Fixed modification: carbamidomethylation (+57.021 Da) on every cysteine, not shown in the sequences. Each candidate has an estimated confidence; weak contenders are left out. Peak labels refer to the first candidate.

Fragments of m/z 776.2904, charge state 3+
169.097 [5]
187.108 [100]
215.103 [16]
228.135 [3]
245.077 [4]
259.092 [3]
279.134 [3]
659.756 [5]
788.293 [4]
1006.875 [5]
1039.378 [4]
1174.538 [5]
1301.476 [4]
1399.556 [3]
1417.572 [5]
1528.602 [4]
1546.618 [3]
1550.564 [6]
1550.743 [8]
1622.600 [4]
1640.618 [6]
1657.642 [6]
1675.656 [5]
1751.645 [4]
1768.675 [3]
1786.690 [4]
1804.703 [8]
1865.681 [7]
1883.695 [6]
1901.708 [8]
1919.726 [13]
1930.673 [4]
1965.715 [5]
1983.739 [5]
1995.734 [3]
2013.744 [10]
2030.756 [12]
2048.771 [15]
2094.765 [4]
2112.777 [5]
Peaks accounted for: -
Peptide: none found
Observed mass: 2325.849 Da

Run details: In terms of species, the sample is from Caenorhabditis elegans. Experimental condition: strain: syp-4::ha(ie29); gfp::cosa-1(meIs8); genotype: HA-tagged SYP-4, GFP-tagged COSA-1; material: meiotic nuclei from germline; time: young adult (48 hours after L1); medium: peptone-enriched nematode growth medium with E. coli OP50; treatment: bait: anti-HA antibody (SYP-4::HA); extract: anti-HA immunoprecipitation, in-gel digestion. enzyme=chymotrypsin.